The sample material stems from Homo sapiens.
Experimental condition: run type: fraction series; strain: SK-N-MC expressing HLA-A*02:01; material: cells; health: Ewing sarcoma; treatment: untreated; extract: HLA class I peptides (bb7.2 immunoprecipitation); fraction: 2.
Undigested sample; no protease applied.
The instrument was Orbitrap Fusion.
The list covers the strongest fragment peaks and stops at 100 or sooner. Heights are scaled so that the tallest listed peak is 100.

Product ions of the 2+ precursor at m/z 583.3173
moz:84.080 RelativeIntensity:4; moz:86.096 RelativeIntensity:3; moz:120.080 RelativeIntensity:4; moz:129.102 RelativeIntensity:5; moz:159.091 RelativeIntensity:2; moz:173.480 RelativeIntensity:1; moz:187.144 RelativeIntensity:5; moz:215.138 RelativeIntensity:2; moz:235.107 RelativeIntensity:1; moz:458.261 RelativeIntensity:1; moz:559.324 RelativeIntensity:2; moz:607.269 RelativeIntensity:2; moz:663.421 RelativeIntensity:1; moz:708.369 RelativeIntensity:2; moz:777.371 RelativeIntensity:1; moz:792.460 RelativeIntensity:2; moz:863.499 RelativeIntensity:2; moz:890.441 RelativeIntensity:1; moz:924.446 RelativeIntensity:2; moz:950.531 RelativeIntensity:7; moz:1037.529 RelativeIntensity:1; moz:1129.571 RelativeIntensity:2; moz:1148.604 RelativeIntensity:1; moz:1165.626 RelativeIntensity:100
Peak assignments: {"p": 1165.626, "F immonium": 120.080, "K-NH3 immonium": 84.080, "L/I immonium": 86.096, "y7": 924.446, "W immonium": 159.091, "y5": 708.369, "b4": 458.261, "y8": 1037.529}
Peptide: KLTDWKDFL
Est. probability: 0.90
Mods: none | Formula: C56H84N12O15 | Theoretical neutral mass: 1164.6179 Da | Precursor mass error: +1.8 ppm | Protein: BLOC-3 complex member HPS1 (HPS1, Q92902)
Likely co-fragmented peptide: TLSAEVYRIL, charge 2, m/z 582.84; its peaks: b2 215.138, y5 663.421, y6 792.460, y7 863.499, y8 950.531